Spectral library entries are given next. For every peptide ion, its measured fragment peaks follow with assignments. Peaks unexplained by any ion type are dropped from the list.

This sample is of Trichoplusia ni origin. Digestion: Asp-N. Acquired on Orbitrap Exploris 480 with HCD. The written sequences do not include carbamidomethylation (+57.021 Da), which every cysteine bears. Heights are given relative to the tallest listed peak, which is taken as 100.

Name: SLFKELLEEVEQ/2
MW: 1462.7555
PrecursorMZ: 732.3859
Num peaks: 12
120.081 47 F immonium
130.050 76 y(1)-NH3
147.077 100 y(1)
173.129 34 a(2)
201.124 27 b(2)
243.132 14 internal EL
258.109 96 y(2)-H2O
276.119 36 y(2)
718.415 21 b(6)
831.495 16 b(7)
960.539 17 b(8)
1089.594 34 b(9)
Confidence: 0.99

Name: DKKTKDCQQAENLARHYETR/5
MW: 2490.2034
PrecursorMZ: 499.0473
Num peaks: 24
133.044 22 C(cam) immonium
136.076 37 Y immonium
175.119 14 y(1)
226.119 15 b(2)-H2O
276.167 73 y(2)
405.211 16 y(3)
438.719 15 b(7)++
466.739 100 y(7)++
494.234 18 b(8)-NH3++
495.645 19 p-NH3^5
495.845 23 p-NH3^5 isotope
502.746 21 b(8)++
523.281 59 y(8)++
566.777 37 b(9)++
568.274 21 y(4)
580.303 76 y(9)++
602.291 25 b(10)++
635.818 19 y(10)-H2O++
636.312 28 y(10)-NH3++
644.823 95 y(10)++
666.816 17 b(11)++
680.342 18 y(11)++
680.844 19 y(11)++ isotope
723.842 18 b(12)++
Confidence: 0.99

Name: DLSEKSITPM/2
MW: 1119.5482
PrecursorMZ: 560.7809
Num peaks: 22
150.059 4 y(1)
199.107 2 internal TP
201.123 41 a(2)
217.082 2 internal SE
229.118 11 b(2)
247.111 100 y(2)
298.140 3 b(3)-H2O
302.171 2 internal SIT
316.151 3 b(3)
327.167 2 internal SEK-H2O
345.177 2 internal SEK
348.159 5 y(3)
427.182 5 b(4)-H2O
430.267 5 internal KSIT
445.193 2 b(4)
642.310 6 b(6)-H2O
660.320 6 b(6)
755.392 4 b(7)-H2O
773.403 3 b(7)
856.440 7 b(8)-H2O
874.450 5 b(8)
892.445 3 y(8)
Confidence: 0.99

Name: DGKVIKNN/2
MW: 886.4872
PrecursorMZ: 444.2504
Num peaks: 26
133.061 74 y(1)
186.124 70 internal GK
229.093 23 y(2)-H2O
230.077 26 y(2)-NH3
242.187 34 internal IK
247.104 52 y(2)
283.140 64 b(3)-H2O
301.150 49 b(3)
341.256 21 internal KVI
358.171 27 y(3)-NH3
358.227 25 y(6)++
369.713 21 b(7)-NH3++
375.199 87 y(3)
378.224 39 b(7)++
382.209 29 b(4)-H2O
386.738 16 y(7)++
400.219 100 b(4)
435.738 46 p-NH3++
455.300 26 internal VIKN
471.256 30 y(4)-NH3
488.283 83 y(4)
513.304 42 b(5)
570.326 39 y(5)-NH3
587.349 62 y(5)
641.399 16 b(6)
755.437 16 b(7)
Confidence: 0.99

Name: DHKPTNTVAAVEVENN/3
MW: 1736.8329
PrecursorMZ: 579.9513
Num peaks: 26
133.061 88 y(1)
143.118 10 internal VA-CO
171.113 17 internal VA
183.113 13 internal TV-H2O
201.123 21 internal TV
211.108 10 internal VE-H2O
229.118 45 internal VE
230.077 39 y(2)-NH3
242.150 8 internal VAA
247.104 44 y(2)
253.093 28 b(2)
358.136 10 y(3)-H2O
381.188 9 b(3)
447.228 14 b(8)++
473.742 12 b(9)-H2O++
482.746 44 b(9)++
509.259 29 b(10)-H2O++
518.265 100 b(10)++
558.794 10 b(11)-H2O++
567.799 34 b(11)++
632.320 34 b(12)++
893.453 13 b(8)
964.486 12 b(9)
1035.521 34 b(10)
1134.598 12 b(11)
1263.636 22 b(12)
Confidence: 0.99